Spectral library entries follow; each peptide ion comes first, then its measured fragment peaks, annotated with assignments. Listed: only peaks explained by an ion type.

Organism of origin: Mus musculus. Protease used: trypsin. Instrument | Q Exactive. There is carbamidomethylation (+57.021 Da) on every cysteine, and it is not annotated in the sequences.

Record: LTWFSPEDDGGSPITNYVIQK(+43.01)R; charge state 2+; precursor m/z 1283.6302
159.091 58 imm(W)
175.118 23 y_1
227.102 4 PE internal
288.133 9 TW internal
306.159 20 WF-CO internal
329.190 5 y_2-NH3
334.154 19 WF internal
342.129 16 PED internal
346.219 18 y_2
383.207 43 b_3-H2O
401.217 9 b_3
421.185 8 WFS internal
457.155 9 PEDD internal
474.278 47 y_3
587.361 36 y_4
617.306 7 b_5-H2O
686.428 29 y_5
849.491 8 y_6
957.959 8 y_17-NH3^2+
963.538 24 y_7
966.475 9 y_17^2+
1064.582 32 y_8
1257.697 14 y_10-NH3
1274.717 100 y_10
How sure: 90%